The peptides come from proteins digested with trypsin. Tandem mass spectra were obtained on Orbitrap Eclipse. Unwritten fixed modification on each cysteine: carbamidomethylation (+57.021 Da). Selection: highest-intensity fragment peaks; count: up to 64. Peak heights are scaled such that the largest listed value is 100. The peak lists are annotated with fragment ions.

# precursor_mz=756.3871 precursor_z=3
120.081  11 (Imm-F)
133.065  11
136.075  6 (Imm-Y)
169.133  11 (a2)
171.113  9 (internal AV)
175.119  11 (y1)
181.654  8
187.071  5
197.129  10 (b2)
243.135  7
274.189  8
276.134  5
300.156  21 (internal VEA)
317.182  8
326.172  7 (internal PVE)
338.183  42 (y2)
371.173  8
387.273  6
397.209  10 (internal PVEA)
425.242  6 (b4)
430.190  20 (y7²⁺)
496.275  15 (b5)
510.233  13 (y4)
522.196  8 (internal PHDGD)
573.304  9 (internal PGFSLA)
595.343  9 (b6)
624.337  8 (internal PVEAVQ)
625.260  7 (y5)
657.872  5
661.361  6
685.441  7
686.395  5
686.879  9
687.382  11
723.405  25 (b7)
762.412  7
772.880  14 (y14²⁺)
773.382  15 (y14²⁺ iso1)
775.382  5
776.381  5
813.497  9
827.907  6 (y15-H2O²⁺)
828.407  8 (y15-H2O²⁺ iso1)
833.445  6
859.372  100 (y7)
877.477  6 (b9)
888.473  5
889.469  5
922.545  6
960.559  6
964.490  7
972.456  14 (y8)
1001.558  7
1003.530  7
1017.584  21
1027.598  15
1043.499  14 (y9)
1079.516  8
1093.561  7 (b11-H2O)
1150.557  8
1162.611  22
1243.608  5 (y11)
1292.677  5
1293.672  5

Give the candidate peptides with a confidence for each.
VPVEAVQPGFSLAIPHDGDYR 0.99

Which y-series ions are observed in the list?
y1, y2, y4, y5, y7, y8, y9, y11 and y14.